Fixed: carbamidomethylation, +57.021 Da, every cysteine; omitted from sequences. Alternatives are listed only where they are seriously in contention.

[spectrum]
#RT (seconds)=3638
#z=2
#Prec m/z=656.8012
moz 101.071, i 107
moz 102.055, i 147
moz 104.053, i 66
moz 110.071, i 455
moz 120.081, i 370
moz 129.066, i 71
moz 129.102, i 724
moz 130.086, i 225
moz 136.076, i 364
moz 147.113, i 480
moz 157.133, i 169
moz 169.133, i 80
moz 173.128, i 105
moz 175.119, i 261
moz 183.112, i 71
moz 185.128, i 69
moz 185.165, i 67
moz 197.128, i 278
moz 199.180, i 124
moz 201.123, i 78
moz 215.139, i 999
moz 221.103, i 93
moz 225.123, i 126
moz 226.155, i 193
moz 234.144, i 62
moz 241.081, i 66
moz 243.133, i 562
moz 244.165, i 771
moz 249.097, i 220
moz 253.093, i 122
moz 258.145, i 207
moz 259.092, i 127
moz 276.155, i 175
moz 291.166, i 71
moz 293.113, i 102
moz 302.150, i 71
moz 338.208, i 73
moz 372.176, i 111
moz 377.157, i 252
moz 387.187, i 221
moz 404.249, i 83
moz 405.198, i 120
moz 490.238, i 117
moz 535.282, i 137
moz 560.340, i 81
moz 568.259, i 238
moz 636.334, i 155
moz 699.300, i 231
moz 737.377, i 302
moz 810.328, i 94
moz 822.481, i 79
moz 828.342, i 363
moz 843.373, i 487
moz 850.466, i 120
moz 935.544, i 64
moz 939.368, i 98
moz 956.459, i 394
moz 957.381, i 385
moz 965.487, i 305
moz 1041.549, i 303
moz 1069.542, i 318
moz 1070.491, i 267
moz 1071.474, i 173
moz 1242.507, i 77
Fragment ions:
y1	147.113
y2	276.155
y3	405.198
y4	568.259
y5	699.300
y6	828.342
y7	957.381
b2	243.133
y1-18	129.102
y1-17	130.086
y2-18	258.145
y3-18	387.187
y6-18	810.328
y7-18	939.368
b2-18	225.123
b3-18	338.208
a1	102.055
a2	215.139
internal LEE	372.176
immonium M	104.053
immonium Y	136.076
Sequence: ELLEEMYEEK
Probability: 99%
Next best: none found
Formula: C57H89N11O22S; Monoisotopic mass: 1311.5904 Da; Mass error: -2.0 ppm; Backbone bonds with an ion: 8 of 9; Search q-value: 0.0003; Protein: Kinesin-like protein KIF20A (KIF20A, O95235); Location: 616-625; Protein's organism: Homo sapiens; Precursor neutral mass: 1311.588 Da; Order taken from the database: E1-L2

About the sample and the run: Material from Homo sapiens was analysed. The sample: strain: VCaP; material: prostate cancer cell line. Digestion: trypsin. Spectra were recorded on Q Exactive Plus using HCD fragmentation.